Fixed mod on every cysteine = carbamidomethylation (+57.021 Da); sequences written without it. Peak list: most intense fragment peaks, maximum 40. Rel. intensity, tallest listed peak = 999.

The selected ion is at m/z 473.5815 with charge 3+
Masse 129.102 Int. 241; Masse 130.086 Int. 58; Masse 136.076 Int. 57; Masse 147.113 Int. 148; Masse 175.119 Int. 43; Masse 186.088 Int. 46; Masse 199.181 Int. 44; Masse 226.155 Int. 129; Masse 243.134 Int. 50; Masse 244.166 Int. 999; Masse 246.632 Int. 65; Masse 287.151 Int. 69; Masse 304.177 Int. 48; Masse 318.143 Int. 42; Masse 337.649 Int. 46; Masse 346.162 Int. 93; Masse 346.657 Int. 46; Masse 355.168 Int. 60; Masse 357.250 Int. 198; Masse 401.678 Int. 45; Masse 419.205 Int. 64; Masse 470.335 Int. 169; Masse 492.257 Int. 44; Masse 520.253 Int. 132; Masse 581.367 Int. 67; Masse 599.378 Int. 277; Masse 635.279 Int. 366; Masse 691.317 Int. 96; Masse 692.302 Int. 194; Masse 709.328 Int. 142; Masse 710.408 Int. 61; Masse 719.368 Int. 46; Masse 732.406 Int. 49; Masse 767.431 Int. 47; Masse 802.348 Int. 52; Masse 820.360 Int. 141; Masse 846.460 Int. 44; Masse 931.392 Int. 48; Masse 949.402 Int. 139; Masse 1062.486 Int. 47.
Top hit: FRDTDGQELLPK (confident)
PTMs: none
Molecular formula: C62H99N17O21
Precursor mass error: +1.8 ppm
Explained intensity: 84%
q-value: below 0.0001
Residues whose order the peaks leave open: F1-R2
Identified fragments:
- 147.113: y1+
- 244.166: y2+
- 357.250: y3+
- 470.335: y4+
- 599.378: y5+
- 304.177: b2+
- 419.205: b3+
- 520.253: b4+
- 635.279: b5+
- 318.143: b5++
- 692.302: b6+
- 346.657: b6++
- 820.360: b7+
- 949.402: b8+
- 1062.486: b9+
- 129.102: y1-H2O+
- 130.086: y1-NH3+
- 226.155: y2-H2O+
- 581.367: y5-H2O+
- 710.408: y6-NH3+
- 767.431: y7-NH3+
- 492.257: y9-NH3++
- 287.151: b2-NH3+
- 337.649: b6-H2O++
- 802.348: b7-H2O+
- 401.678: b7-H2O++
- 931.392: b8-H2O+
- 186.088: internal-GQ
- 243.134: internal-EL

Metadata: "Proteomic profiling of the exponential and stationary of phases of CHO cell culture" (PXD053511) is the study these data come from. Sample organism: Cricetulus griseus. The sample: strain: CHO-K1GS (non-antibody producing); material: cell pellet; medium: CD FortiCHO with 4 mM L-glutamine; treatment: cycloheximide before harvest; dose: 100 µg/ml for 5 min; time: 96 h (exponential phase). The digesting enzyme was trypsin. The spectra come from Orbitrap Eclipse, and fragmentation was by HCD.